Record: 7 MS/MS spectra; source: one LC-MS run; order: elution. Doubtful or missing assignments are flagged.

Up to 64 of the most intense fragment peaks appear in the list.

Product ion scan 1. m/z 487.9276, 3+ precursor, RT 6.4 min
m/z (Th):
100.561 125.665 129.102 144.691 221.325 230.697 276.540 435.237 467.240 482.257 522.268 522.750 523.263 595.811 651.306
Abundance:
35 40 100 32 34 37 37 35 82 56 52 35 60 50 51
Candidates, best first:
* GTLKEPGKESPYR | 0.90
What each peak is:
435.237,y3
467.240,y8(2+)
482.257,parent-NH3(3+)
522.268,y4
522.750,y9-H2O(2+)
595.811,y10(2+)
651.306,y5

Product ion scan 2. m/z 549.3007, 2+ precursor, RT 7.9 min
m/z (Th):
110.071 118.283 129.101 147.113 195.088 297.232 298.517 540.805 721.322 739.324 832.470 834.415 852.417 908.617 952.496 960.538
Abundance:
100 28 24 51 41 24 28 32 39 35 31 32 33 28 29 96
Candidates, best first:
* HGATVEGSIVK | 0.99
What each peak is:
110.071,Imm-H
129.101,y1-H2O
147.113,y1
195.088,b2
721.322,b8-H2O
739.324,b8
832.470,y8
834.415,b9-H2O
852.417,b9
960.538,y10

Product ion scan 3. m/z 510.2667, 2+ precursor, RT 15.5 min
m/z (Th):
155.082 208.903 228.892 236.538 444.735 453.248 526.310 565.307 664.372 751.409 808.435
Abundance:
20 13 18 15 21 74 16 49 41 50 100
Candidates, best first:
* GGPGSVYNLR | 0.99
What each peak is:
155.082,int GP
444.735,y8-NH3(2+)
453.248,y8(2+)
565.307,y4
664.372,y5
751.409,y6
808.435,y7

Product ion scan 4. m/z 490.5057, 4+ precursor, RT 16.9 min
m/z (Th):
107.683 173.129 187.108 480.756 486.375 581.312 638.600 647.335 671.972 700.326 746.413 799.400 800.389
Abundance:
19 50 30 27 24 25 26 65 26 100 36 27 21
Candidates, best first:
* LREEDGVTVDVVGEEKGK | 0.90
What each peak is:
187.108,y2-NH3
480.756,y9(2+)
647.335,y6
700.326,b6
746.413,y7
799.400,b7

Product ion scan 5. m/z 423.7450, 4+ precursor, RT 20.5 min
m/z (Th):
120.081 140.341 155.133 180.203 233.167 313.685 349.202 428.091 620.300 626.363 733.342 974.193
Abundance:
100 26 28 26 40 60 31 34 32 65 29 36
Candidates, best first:
* FIDKLHAAVAPEKPR | 0.60
What each peak is:
120.081,Imm-F
233.167,a2
313.685,y5(2+)
349.202,y6(2+)
626.363,y5

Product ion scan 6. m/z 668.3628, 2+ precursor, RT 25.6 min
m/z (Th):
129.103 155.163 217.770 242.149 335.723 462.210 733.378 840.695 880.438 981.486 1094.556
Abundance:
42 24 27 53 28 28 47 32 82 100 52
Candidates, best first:
* AAVITFTEENIK | 0.90
What each peak is:
129.103,y1-H2O
242.149,b3
733.378,y6
880.438,y7
981.486,y8

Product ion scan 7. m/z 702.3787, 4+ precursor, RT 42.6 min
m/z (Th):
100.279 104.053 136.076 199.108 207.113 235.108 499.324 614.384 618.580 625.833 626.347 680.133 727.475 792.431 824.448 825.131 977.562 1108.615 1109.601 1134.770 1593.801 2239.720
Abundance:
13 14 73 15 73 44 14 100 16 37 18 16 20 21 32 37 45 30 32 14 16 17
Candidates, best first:
* AYTPPVLSKEQEEIIMSYLPEKLK | 0.90
What each peak is:
104.053,Imm-M
136.076,Imm-Y
199.108,int TP
207.113,a2
235.108,b2
499.324,y4-H2O
614.384,y5
727.475,y6
824.448,y21(3+)
977.562,y8
1108.615,y9

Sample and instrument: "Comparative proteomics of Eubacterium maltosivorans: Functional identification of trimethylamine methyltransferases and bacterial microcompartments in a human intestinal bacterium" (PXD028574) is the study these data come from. In terms of species, the sample is from Eubacterium maltosivorans. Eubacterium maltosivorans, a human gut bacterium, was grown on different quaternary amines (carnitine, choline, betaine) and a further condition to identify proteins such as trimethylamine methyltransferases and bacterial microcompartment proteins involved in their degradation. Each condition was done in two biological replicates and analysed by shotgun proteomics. Cell pellets were sonicated, reduced (DTT), denatured (urea), alkylated (acrylamide), cleaned up by PAC on speedbeads, trypsin-digested overnight; peptides analysed by nanoLC-MS/MS on an Orbitrap Exploris 480. The sample: material: cells; medium: basal medium with 2.5 g/L peptone and 2.5 g/L yeast extract; treatment: betaine; dose: 20 mM; time: late exponential phase. Digestion protease: trypsin. Measured on Orbitrap Exploris 480 (HCD).